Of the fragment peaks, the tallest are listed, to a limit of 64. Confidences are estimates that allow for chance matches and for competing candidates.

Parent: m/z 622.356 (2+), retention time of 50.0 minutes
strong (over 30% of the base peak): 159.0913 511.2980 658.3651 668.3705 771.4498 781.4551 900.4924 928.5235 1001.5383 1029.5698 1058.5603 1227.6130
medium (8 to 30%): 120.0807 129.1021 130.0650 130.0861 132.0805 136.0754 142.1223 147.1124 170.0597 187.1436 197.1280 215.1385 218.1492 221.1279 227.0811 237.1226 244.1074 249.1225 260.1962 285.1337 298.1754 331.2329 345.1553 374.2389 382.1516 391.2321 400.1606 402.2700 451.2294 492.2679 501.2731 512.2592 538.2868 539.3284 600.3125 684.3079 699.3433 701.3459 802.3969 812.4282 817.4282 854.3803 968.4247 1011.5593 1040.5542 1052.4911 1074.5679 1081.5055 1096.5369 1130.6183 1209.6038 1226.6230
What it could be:
* LTTFLEHALAK - 99%
Monoisotopic mass: 1242.6972 Da
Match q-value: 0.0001
From protein: HPr kinase/phosphorylase (hprK, P60700)
Species: Staphylococcus aureus
Identified fragments: imm. F (120.0807); y1-H2O (129.1021); y1-NH3 (130.0861); y1 (147.1124); a2 (187.1436); b2-H2O (197.1280); b2 (215.1385); y2 (218.1492); b3-H2O (298.1754); y3 (331.2329); y7^2 (391.2321); y4 (402.2700); LEHA internal (451.2294); y5 (539.3284); y6 (668.3705); y7 (781.4551); y8 (928.5235); y9-H2O (1011.5593); y9 (1029.5698); y10 (1130.6183)
Probable second peptide in the scan: HFDLNGQSYTYYDLK, 3+, precursor 621.96. Ions: y2 (260.1962); b2 (285.1337); b3 (400.1606); y4 (538.2868); b6 (684.3079); y5 (701.3459); y6 (802.3969); y8 (1052.4911)

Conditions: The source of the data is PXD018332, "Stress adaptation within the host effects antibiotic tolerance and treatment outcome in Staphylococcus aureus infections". This one is from Staphylococcus aureus. Sample conditions: extract: insoluble protein fraction, trypsin digest. Digested with trypsin. Source instrument: Q Exactive.